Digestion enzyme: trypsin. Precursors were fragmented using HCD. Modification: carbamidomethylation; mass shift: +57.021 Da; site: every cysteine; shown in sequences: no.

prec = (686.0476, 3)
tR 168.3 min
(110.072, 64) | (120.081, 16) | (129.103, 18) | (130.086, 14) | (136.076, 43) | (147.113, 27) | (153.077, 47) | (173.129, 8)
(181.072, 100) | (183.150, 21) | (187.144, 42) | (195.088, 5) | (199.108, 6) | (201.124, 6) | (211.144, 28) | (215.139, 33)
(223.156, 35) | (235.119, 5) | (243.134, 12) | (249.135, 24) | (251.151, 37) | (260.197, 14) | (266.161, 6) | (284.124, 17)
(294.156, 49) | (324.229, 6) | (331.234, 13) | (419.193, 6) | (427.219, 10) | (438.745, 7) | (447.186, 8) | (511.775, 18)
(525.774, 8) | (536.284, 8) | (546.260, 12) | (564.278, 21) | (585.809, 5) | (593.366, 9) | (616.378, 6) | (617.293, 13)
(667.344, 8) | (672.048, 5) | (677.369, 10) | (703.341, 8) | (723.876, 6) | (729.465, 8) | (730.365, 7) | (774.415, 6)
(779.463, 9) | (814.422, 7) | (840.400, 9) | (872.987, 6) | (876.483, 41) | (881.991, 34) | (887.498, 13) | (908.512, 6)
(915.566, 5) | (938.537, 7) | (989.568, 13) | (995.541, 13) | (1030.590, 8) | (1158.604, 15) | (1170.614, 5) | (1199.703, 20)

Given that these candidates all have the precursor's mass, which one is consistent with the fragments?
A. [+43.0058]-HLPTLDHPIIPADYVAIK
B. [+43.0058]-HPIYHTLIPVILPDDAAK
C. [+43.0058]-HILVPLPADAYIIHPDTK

A

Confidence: 99%
What each peak is: 110.072 -> immonium H, 129.103 -> y1-H2O, 130.086 -> y1-NH3, 136.076 -> immonium Y, 147.113 -> y1, 153.077 -> a1, 181.072 -> b1, 183.150 -> internal LP-CO, 187.144 -> internal TL-CO, 199.108 -> internal PT, 211.144 -> internal LP, 215.139 -> internal TL, 235.119 -> internal HP, 260.197 -> y2, 266.161 -> a2, 284.124 -> internal PAD, 294.156 -> b2, 324.229 -> internal PII, 331.234 -> y3, 427.219 -> internal PTLD, 438.745 -> y8(2+), 447.186 -> internal PADY, 546.260 -> internal PADYV, 564.278 -> internal PTLDH, 593.366 -> y5, 617.293 -> internal PADYVA, 872.987 -> y16-H2O(2+), 876.483 -> y8, 881.991 -> y16(2+), 938.537 -> y17(2+), 989.568 -> y9, 1199.703 -> y11